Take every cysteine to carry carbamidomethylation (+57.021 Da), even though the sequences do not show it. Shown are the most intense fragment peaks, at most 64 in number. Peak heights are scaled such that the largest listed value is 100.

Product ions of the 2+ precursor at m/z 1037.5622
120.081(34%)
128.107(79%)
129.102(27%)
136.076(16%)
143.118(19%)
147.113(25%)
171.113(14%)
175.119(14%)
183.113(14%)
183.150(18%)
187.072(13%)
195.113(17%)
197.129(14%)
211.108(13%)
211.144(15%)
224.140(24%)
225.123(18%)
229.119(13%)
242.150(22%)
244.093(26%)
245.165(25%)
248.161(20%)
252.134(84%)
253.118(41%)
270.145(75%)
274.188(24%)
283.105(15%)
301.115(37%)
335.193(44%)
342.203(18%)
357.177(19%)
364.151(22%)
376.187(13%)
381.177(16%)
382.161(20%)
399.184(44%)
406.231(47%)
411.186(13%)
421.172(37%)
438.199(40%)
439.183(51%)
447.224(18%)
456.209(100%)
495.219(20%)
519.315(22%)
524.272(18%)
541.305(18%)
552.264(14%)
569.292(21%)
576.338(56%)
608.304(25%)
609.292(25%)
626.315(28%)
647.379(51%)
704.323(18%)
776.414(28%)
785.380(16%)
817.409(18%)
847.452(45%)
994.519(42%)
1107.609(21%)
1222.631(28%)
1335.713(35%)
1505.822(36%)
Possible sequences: no reliable match

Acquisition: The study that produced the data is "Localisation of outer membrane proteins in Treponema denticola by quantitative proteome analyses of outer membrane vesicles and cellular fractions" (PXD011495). The sample comes from Treponema denticola ATCC 35405. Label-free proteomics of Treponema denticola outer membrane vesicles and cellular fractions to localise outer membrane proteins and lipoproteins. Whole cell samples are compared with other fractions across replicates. Recorded for this sample: strain: ATCC 35405. Enzyme used for proteolysis: trypsin. Instrument: Q Exactive (fragmentation by HCD).